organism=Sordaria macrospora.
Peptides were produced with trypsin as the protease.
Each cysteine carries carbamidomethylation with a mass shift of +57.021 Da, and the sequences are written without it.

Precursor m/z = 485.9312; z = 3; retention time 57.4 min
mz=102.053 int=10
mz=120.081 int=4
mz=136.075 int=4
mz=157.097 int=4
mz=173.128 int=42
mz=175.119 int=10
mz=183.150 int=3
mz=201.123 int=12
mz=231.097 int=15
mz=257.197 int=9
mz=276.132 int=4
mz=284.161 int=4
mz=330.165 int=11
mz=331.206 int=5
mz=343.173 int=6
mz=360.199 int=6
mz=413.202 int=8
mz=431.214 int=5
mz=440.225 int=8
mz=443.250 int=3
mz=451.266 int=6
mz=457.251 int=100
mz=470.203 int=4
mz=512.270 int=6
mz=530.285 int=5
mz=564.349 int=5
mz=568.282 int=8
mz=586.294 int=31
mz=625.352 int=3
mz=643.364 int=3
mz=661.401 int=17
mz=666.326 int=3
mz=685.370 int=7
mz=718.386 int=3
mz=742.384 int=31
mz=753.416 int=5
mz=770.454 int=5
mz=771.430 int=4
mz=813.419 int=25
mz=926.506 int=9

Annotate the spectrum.
175.119 y(1) +R; 360.199 y(3) +NA; 457.251 y(4) +P; 586.294 y(5) +E; 685.370 y(6) +V; 742.384 y(7) +G; 813.419 y(8) +A; 926.506 y(9) +L; 201.123 b(2) +SI; 431.214 b(4) +TE; 530.285 b(5) +V; 643.364 b(6) +L; 771.430 b(8) +AG; 343.173 y(3)-NH3; 440.225 y(4)-NH3; 568.282 y(5)-H2O; 284.161 b(3)-H2O; 413.202 b(4)-H2O; 512.270 b(5)-H2O; 625.352 b(6)-H2O; 753.416 b(8)-H2O; 173.128 a(2); 157.097 int GV; 231.097 int TE; 330.165 int TEV; 443.250 int ITEV

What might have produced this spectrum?
1. SITEVLAGVEPNAR (firm)

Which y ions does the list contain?
y1, y3, y4, y5, y6, y7, y8 and y9.

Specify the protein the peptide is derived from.
Kinase (SMACR_07786, A0A8S8ZLA3), residues 386 to 399.